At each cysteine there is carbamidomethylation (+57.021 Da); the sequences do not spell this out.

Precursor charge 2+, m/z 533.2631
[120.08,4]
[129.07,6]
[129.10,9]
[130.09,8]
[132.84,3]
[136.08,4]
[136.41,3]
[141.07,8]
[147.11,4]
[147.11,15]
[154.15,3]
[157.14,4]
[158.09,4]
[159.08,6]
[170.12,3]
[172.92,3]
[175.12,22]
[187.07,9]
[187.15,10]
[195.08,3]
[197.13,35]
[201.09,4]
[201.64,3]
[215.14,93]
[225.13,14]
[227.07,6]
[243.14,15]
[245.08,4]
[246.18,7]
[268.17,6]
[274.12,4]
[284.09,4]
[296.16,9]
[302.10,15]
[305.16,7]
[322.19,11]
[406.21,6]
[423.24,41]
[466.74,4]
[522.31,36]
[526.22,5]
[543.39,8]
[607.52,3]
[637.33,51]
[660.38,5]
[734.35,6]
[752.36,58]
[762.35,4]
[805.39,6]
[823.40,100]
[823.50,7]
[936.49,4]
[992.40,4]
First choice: ELADDVTFR
Estimated confidence: 99%
Modified residues: none
Formula: C46H72N12O17
Mass error: -2.1 ppm
Cleavages seen: 8 of 8
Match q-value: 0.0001
Fragment assignments:
m/z 175.12: y1
m/z 322.19: y2
m/z 423.24: y3
m/z 522.31: y4
m/z 637.33: y5
m/z 752.36: y6
m/z 823.40: y7
m/z 936.49: y8
m/z 243.14: b2
m/z 158.09: y1-NH3
m/z 305.16: y2-NH3
m/z 406.21: y3-NH3
m/z 734.35: y6-H2O
m/z 805.39: y7-H2O
m/z 225.13: b2-H2O
m/z 296.16: b3-H2O
m/z 526.22: b5-H2O
m/z 215.14: a2
m/z 159.08: internal AD-CO
m/z 187.07: internal AD
m/z 302.10: internal ADD
m/z 120.08: Imm-F

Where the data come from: The sample was taken from Trichoplusia ni. Proteins were cut into peptides with trypsin. Note that the data were acquired on Orbitrap Exploris 480 with HCD fragmentation.